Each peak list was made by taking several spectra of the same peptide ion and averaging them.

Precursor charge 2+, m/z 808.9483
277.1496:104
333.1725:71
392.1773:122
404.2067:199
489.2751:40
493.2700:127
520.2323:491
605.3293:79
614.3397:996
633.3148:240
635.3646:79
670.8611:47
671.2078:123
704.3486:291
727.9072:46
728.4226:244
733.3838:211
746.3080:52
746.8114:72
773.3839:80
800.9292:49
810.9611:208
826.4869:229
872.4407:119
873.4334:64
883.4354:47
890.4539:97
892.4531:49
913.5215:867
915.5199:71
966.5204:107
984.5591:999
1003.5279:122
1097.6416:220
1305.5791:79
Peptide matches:
1. YIDQLASVIPIAEGK (confidence 99%)
Matched intensity: 77% | Stretches of unproven order: Y1-I2, P10-I11, E13-K15
Peak identities: b2 = 277.1496 | y3 = 333.1725 | b3 = 392.1773 | y4 = 404.2067 | b4 = 520.2323 | a5 = 605.3293 | y6 = 614.3397 | b5 = 633.3148 | y13++ = 670.8611 | b6 = 704.3486 | b7-H2O = 773.3839 | y8 = 826.4869 | b8-H2O = 872.4407 | b8-NH3 = 873.4334 | b8 = 890.4539 | y9 = 913.5215 | y10 = 984.5591 | b9 = 1003.5279 | y11 = 1097.6416

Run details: Organism(s): Zea mays. Acquired with CID fragmentation.